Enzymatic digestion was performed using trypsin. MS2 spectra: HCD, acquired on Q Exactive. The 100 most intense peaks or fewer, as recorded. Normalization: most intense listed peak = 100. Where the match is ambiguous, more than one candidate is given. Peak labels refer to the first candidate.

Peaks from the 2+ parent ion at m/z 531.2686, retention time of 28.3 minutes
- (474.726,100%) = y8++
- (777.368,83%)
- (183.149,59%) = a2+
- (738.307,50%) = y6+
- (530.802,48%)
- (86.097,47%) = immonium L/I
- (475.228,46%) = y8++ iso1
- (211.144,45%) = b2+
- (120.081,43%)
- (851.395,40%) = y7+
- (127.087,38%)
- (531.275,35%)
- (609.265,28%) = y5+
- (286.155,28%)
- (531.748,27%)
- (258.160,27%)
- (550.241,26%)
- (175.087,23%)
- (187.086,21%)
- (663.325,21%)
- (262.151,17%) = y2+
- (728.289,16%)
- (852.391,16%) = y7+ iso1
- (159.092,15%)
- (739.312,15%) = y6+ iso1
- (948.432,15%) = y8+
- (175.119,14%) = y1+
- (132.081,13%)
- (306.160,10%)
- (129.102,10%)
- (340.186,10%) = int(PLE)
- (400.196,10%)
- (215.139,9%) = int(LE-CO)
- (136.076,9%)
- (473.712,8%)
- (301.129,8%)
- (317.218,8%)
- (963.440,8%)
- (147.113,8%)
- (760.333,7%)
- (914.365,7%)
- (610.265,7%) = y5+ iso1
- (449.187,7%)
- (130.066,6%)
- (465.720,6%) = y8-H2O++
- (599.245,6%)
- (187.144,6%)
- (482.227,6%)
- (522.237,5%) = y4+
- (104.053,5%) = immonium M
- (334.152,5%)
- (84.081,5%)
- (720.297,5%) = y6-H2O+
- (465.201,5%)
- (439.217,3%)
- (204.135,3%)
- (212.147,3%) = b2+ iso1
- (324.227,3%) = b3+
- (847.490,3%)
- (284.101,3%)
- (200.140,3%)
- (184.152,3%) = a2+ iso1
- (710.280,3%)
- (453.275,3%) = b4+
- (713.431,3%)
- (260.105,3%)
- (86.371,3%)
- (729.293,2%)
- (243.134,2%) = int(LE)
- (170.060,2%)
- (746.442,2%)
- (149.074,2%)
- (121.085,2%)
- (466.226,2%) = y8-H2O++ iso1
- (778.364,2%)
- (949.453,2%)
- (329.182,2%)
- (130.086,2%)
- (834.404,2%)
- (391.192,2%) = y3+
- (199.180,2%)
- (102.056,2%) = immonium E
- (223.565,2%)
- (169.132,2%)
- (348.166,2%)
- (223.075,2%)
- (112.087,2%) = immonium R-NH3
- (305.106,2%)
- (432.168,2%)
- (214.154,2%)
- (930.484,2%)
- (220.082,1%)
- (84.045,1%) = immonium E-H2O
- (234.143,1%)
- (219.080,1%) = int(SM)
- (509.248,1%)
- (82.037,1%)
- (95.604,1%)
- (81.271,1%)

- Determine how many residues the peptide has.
  Peptide length = 9 residues.

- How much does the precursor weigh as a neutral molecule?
  First m/z − 1.00728, then × 2: 1060.523 Da.

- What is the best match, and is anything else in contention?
  1) LPLESMESR | 99%
Likely co-fragmented peptide: VWNLTNC[Carbamidomethyl]R (2+), giving b2+ at 286.155 | b3+ at 400.196 | y4+ at 550.241 | y5+ at 663.325 | y6+ at 777.368 | y7+ at 963.440